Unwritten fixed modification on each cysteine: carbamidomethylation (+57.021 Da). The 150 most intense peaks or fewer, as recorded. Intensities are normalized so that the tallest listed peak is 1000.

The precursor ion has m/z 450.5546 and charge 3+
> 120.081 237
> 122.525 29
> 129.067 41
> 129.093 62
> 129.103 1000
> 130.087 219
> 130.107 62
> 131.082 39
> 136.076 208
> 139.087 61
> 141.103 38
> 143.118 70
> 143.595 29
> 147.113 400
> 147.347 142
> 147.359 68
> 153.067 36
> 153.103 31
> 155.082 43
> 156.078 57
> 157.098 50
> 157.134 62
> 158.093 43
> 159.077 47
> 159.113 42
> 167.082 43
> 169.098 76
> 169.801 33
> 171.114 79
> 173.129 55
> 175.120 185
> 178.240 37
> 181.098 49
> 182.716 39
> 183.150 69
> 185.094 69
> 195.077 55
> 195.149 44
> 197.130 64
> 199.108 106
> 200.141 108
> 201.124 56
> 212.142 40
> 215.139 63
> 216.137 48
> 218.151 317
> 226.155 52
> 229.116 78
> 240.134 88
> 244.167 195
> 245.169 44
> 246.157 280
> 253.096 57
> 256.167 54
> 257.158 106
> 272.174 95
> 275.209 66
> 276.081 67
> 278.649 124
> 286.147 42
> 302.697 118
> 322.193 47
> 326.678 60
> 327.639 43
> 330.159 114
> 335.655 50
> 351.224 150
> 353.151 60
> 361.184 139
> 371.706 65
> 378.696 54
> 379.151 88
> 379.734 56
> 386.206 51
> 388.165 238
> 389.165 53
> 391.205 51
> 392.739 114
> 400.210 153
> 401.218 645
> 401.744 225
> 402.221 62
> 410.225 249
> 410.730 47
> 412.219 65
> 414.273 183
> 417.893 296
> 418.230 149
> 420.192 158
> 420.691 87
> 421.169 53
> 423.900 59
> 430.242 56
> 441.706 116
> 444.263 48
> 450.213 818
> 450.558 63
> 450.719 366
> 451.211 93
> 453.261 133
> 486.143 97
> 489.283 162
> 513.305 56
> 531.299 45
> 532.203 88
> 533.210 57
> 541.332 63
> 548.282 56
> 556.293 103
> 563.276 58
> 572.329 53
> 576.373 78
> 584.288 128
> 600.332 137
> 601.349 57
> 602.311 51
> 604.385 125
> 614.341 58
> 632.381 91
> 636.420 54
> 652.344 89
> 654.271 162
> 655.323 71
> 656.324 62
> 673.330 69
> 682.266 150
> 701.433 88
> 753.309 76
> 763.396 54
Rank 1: RGS[Phospho]LGFYKDAR - 0.99
Modified residues: phosphorylation on S3
Calculated mass: 1348.6289 Da
Error: +9.7 ppm
Explained intensity: 17%
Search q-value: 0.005
Observed mass: 1348.642 Da
Order not shown by the fragments: R1-G5
Labelled peaks: 175.12 = y1 +R, 246.16 = y2 +A, 361.18 = y3 +D, 181.10 = y3 2+, 489.28 = y4 +K, 652.34 = y5 +Y, 326.68 = y5 2+, 400.21 = y6 2+ +F, 158.09 = y1-NH3, 391.21 = y6-H2O 2+, 548.28 = y10-H3PO4 2+, 453.26 = b5-H3PO4, 600.33 = b6-H3PO4, 763.40 = b7-H3PO4, 417.89 = precursor-H3PO4 3+, 120.08 = immonium F, 136.08 = immonium Y, 418.23 = precursor-H3PO4 3+ isotope

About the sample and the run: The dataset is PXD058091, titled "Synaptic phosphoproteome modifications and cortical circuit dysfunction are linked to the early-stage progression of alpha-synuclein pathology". Derived from Mus musculus. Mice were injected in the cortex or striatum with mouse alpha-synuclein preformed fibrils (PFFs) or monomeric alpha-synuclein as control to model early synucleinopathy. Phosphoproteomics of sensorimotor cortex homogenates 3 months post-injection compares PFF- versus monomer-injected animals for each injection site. Conditions of this sample: strain: C57; material: sensorimotor cortex homogenate; treatment: alpha-synuclein preformed fibrils; time: 3 months post-injection; extract: phosphopeptide enrichment (PolyMAC). The proteins underwent trypsin digestion. Instrument = Orbitrap Fusion Lumos; fragmentation = HCD.